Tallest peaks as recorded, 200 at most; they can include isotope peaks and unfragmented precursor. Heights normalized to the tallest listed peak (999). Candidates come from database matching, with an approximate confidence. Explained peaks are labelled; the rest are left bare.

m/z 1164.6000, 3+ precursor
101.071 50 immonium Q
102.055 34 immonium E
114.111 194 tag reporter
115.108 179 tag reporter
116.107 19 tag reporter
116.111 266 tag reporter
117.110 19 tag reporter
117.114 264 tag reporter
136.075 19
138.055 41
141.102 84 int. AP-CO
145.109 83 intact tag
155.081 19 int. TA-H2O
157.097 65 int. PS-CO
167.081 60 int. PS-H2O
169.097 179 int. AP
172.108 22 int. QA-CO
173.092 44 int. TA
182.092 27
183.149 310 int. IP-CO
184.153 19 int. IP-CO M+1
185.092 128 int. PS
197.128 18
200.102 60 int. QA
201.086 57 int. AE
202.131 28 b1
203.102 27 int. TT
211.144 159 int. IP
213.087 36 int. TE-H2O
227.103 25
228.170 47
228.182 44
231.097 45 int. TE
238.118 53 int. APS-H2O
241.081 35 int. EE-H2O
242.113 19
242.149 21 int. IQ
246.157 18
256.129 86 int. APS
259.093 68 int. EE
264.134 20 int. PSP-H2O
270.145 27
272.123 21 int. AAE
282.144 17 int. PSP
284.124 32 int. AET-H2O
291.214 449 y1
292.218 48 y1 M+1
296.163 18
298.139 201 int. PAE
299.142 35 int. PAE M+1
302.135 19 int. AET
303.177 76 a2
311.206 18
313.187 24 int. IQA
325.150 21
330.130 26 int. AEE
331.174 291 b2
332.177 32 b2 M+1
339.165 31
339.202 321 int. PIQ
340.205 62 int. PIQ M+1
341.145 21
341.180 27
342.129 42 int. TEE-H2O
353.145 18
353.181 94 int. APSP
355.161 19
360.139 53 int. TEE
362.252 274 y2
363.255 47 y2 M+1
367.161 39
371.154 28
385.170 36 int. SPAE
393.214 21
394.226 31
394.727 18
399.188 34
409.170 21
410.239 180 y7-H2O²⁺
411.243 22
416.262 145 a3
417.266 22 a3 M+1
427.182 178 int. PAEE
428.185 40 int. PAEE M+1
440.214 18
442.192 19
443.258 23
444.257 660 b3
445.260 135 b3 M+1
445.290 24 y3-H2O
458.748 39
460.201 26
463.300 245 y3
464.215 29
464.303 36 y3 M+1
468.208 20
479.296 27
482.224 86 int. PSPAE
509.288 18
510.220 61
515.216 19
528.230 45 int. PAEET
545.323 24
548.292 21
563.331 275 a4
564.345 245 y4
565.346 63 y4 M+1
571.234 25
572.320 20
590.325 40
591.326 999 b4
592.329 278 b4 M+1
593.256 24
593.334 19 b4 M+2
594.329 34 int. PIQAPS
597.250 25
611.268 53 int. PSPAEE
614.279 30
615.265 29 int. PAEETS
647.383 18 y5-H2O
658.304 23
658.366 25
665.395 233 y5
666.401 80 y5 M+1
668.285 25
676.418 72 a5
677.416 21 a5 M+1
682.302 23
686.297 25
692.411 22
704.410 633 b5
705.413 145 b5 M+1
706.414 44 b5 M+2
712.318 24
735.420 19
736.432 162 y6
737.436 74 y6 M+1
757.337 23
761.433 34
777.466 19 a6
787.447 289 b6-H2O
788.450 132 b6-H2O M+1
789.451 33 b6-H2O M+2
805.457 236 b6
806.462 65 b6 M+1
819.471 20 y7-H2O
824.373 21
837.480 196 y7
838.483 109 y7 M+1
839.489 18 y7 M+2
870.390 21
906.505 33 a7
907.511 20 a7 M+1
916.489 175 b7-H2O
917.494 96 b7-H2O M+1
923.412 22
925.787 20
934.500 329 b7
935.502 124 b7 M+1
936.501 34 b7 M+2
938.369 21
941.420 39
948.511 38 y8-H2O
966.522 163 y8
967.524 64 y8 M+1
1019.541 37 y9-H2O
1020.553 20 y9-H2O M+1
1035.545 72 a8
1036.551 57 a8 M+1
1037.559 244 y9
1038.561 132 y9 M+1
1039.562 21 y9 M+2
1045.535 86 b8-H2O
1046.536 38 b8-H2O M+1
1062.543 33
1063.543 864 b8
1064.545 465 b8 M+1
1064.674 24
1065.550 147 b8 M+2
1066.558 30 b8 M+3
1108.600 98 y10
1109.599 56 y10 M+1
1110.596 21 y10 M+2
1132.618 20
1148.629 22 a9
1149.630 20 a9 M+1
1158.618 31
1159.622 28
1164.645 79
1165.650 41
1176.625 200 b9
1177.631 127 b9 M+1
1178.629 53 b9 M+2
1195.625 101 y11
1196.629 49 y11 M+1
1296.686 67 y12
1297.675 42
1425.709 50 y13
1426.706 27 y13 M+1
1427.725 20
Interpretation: [iTRAQ4plex]-GELFLTEEIPIQAPSPAEETSAAETATTTAK[iTRAQ4plex], probability 0.99
Mods: an iTRAQ 4-plex tag on the N-terminus and an iTRAQ 4-plex tag on K31
Chemical formula: C147[13C]6H247N35[15N]2O55
Calculated mass: 3490.7810 Da
Precursor mass error: -0.8 ppm
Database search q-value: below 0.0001

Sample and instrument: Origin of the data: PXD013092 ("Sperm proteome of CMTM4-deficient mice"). The sample derives from Mus musculus. The sample: material: sperm; itraq mix: Cmtm4 knockout and wild type. Peptides were produced with trypsin as the protease. Which instrument? Q Exactive.